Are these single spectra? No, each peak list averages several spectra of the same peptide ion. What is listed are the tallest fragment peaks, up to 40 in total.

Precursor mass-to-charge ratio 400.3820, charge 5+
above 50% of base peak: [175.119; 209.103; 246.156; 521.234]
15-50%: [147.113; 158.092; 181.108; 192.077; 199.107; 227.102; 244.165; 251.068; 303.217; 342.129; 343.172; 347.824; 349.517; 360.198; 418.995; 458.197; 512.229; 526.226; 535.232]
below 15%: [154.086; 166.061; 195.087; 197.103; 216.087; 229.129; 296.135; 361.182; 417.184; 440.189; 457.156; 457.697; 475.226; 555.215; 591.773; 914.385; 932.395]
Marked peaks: {"175.119": "y(1) +R", "246.156": "y(2) +A", "361.182": "y(3) +N[+0.9840]", "475.226": "y(4) +N", "209.103": "b(2) +AH", "296.135": "b(3) +S", "932.395": "b(9)", "535.232": "b(10) 2+ +H", "591.773": "b(11) 2+ +L", "158.092": "y(1)-NH3", "229.129": "y(2)-NH3", "343.172": "y(3)-H2O", "458.197": "y(4)-NH3", "914.385": "b(9)-H2O", "457.697": "b(9)-H2O 2+", "526.226": "b(10)-H2O 2+", "181.108": "a(2)", "199.107": "internal PE-CO", "227.102": "internal PE", "342.129": "internal PED"}
Interpretation: AHSHSHTSSHLPEDNN[+0.9840]AR
Probability: 75%
Competing matches: AHSHSHTSSHLPEDN[+0.9840]NAR [20%]
These differ only in where the modification sits.
Source protein: Zinc transporter ZitB (zitB, P75757) | Position in protein: 2-19

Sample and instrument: The sample was sourced from Escherichia coli. Spectra were acquired by HCD fragmentation.